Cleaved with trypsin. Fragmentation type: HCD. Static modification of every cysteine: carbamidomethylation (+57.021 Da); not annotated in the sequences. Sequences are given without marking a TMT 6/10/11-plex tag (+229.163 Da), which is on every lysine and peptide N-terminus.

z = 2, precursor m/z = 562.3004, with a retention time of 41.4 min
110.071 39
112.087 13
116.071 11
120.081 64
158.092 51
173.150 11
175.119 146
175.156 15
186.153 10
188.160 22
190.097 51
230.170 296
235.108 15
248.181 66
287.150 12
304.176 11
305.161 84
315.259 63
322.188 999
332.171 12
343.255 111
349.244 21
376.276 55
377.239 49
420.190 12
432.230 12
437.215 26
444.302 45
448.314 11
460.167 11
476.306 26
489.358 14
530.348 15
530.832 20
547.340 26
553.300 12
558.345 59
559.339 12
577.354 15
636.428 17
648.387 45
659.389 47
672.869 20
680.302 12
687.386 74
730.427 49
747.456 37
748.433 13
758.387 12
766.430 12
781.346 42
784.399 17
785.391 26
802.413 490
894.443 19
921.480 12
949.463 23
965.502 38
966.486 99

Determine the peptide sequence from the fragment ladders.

Precursor m/z = 562.3004, charge = 2+, neutral mass = 1122.586 Da.

y ions: C-terminus first, starting mass water plus a proton (19.018):
y1 175.119: +156.101 = R
y2 322.188: +147.069 = F
y3 437.215: +115.027 = D
y5 680.302: +243.087 = possibly D + Q, or E + N, or G + W
y6 781.346: +101.044 = T
The whole peptide (MH+) lies 342.25 above the last y ion, matching L/I with the terminal +229.16

b series, N-terminal residue first, counted from a proton (1.007):
b1 343.255: +342.248 = L/I with the terminal +229.16
b2 444.302: +101.047 = T
b3 558.345: +114.043 = N
b4 687.386: +129.041 = E
b5 802.413: +115.027 = D
What is left from the last b ion to MH+ less water: 303.17 = possibly F + R

The peptide that matches is LTNEDFR, with a calculated mass of 1122.587 Da. Note that the steps do not separate L from I.

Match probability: 0.99
Matched peaks:
y1: 175.119
y2: 322.188
y3: 437.215
y5: 680.302
y6: 781.346
b1: 343.255
b2: 444.302
b3: 558.345
b4: 687.386
b5: 802.413
y1-17: 158.092
y2-18: 304.176
y2-17: 305.161
y3-17: 420.190
b5-18: 784.399
b5-17: 785.391
a1: 315.259
a3: 530.348
a4: 659.389
parent-18(2+): 553.300
internal TNED: 460.167
imm(R-17): 112.087
imm(F): 120.081
tag ion: 230.170